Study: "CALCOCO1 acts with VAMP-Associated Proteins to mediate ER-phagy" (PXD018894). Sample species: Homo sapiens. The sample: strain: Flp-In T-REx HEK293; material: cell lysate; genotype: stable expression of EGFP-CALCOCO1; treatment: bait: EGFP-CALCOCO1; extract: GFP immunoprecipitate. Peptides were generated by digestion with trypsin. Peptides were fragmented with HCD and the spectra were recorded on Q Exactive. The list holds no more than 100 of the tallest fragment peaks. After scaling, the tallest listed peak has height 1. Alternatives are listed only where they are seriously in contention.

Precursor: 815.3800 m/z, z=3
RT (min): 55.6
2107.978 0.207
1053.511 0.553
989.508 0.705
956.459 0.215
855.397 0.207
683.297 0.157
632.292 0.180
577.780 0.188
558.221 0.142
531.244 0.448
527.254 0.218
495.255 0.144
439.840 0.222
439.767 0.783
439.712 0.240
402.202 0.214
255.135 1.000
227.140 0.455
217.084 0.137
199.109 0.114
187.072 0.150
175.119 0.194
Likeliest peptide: [+26.0157]-VEFETSEEVDVTPTFDTM[+15.9949]GLR
Confidence in the match: 0.40
Other contenders: another sequence or form, 0.60
Precursor neutral mass: 2443.118 Da
Labelled peaks:
y1 175.12
y7 855.40
y8 956.46
y9 1053.51
y9^2 527.25
y10^2 577.78
b2 255.14
b3 402.20
b4 531.24
b5 632.29
y9-CH4SO 989.51
y9-CH4SO^2 495.26
a2 227.14
internal TP 199.11
internal SE 217.08